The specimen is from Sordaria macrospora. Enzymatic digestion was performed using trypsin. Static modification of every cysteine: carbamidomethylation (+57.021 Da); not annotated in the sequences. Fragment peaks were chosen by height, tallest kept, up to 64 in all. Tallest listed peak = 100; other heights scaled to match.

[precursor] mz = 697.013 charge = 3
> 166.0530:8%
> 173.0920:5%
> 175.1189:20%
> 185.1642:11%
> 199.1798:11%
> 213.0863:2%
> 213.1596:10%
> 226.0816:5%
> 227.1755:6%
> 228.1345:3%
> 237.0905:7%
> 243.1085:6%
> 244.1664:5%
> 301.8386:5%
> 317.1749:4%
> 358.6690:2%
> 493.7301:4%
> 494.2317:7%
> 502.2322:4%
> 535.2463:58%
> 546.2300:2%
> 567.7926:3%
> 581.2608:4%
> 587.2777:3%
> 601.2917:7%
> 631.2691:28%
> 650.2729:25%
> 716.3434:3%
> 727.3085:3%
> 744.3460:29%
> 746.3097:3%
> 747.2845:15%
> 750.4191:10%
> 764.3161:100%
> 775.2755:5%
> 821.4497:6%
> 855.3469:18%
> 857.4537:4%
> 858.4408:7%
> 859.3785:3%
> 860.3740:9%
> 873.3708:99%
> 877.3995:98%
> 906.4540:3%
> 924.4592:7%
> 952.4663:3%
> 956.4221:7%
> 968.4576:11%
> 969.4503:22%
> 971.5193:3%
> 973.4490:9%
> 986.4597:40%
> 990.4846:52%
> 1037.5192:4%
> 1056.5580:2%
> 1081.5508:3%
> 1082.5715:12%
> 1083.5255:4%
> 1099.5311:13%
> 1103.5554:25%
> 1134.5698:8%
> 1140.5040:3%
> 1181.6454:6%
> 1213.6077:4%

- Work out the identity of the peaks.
  y1 at 175.1189 | y5 at 535.2463 | y6 at 650.2729 | y7 at 764.3161 | y8 at 877.3995 | y9 at 990.4846 | b2 at 243.1085 | b8 at 873.3708 | b9 at 986.4597 | b10 at 1099.5311 | y7-H2O at 746.3097 | y7-NH3 at 747.2845 | y8-NH3 at 860.3740 | y9-NH3 at 973.4490 | b2-NH3 at 226.0816 | b7-NH3 at 727.3085 | IL-CO internal at 199.1798 | IL internal at 227.1755 | IN internal at 228.1345 | PPSGY internal at 502.2322 | PPSGYE internal at 631.2691

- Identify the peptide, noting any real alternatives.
  QNPPSGYEILLINDGSTDR (prob. 0.99)

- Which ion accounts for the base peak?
  The m/z 764.3161 peak is y7, meaning the last 7 residues (NDGSTDR), charge 1+.

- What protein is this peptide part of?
  dolichyl-phosphate beta-glucosyltransferase (SMACR_00968, A0A8S8ZRQ2), residues 196 to 214.

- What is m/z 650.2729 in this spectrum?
  The peak at m/z 650.2729 comes from y6, that is, the last 6 residues (DGSTDR), charge 1+.